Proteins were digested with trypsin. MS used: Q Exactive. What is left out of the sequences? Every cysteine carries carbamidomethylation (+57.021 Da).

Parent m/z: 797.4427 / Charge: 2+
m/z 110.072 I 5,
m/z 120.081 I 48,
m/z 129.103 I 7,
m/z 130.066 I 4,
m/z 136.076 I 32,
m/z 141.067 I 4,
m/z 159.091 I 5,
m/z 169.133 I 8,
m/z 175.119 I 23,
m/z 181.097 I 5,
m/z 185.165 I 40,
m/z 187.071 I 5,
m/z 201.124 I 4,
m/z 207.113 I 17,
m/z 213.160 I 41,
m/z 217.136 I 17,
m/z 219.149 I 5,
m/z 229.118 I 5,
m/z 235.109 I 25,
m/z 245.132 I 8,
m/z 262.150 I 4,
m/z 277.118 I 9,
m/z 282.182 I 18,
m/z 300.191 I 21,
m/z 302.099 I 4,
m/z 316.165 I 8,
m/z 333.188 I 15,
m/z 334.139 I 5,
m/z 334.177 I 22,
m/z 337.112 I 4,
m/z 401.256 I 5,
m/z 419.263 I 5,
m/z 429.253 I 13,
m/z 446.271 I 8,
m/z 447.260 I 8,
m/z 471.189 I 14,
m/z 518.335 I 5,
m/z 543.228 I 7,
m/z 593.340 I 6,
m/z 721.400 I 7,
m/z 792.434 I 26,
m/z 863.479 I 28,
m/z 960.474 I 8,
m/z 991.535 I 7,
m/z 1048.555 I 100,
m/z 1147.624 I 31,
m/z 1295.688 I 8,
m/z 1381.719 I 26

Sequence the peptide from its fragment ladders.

For the precursor at m/z 797.4427 in charge state 2+, the neutral mass is 1592.871 Da.

y ladder as read from the C-terminus, with water plus a proton (19.018) as the base:
y1 175.119: +156.101 = R
y2 262.150: +87.031 = S
y3 333.188: +71.038 = A
y4 446.271: +113.083 = L/I
y5 593.340: +147.069 = F
y6 721.400: +128.060 = Q
y7 792.434: +71.034 = A
y8 863.479: +71.045 = A
y9 991.535: +128.056 = Q
y10 1048.555: +57.020 = G
y11 1147.624: +99.069 = V
y13 1381.719: +234.095 = perhaps A + Y, or F + S, or H + P (order unknown)
From the end of the y ladder to the whole peptide (MH+): 212.16 = perhaps L/I + V (order unknown)

The b-ion series, read from the N-terminus, with a start of 1.007 (one proton):
b2 213.160: +212.153 = perhaps L/I + V (order unknown)
b3 300.191: +87.031 = S
b4 447.260: +147.069 = F

The steps fix [212.153]SFVGQAAQFLASR, where a mass stands for residues that they leave open. L = Leu or Ile.

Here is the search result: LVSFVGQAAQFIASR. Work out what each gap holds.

212.153 = LV (calculated 212.152)
Total: 1592.867 Da calculated, 1592.871 Da from the precursor.

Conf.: very strong
Fragment annotation:
175.12,y1
262.15,y2
333.19,y3
446.27,y4
593.34,y5
721.40,y6
792.43,y7
863.48,y8
991.54,y9
1048.56,y10
1147.62,y11
1381.72,y13
213.16,b2
300.19,b3
447.26,b4
316.17,y3-NH3
282.18,b3-H2O
429.25,b4-H2O
185.17,a2
419.26,a4
207.11,internal SF-CO
235.11,internal SF
334.18,internal VSF
120.08,immonium F